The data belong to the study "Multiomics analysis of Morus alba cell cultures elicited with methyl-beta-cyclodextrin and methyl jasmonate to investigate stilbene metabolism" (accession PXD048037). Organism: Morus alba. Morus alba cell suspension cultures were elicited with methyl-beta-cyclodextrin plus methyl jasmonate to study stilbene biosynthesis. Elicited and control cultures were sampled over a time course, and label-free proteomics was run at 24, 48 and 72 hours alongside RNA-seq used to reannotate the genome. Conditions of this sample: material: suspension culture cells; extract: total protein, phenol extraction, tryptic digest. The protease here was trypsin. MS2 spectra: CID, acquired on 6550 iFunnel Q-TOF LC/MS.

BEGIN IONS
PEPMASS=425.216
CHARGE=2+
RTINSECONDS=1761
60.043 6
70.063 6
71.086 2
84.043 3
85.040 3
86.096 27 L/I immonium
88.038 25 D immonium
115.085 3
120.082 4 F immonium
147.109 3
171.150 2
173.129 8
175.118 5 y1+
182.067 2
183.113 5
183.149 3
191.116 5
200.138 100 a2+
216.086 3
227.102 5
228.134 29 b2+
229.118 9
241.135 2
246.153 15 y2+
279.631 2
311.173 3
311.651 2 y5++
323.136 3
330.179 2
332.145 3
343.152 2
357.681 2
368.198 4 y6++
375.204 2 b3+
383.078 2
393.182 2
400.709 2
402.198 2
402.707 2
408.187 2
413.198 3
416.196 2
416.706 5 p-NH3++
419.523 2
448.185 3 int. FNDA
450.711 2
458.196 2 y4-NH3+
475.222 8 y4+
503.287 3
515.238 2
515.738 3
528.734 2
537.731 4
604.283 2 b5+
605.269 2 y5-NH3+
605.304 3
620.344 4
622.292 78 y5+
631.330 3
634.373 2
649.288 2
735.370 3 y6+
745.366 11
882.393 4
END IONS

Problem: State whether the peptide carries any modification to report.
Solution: The answer is no.

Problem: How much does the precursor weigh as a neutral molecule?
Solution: Evaluating 2 × (m/z − 1.00728) gives 848.417 Da.

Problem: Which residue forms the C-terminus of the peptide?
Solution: Arginine (R)

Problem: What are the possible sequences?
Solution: NIFNDAR
Conf.: 90%

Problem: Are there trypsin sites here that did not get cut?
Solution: The peptide contains none.

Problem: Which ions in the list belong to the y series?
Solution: y1, y2, y4, y5 and y6.

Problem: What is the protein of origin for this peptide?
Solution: Aspartate aminotransferase (L484_014455, W9QJN2, Morus notabilis), residues 215 to 221.

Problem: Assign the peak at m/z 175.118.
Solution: Peak m/z 175.118 -> y1+: the last residue (R), charge 1+.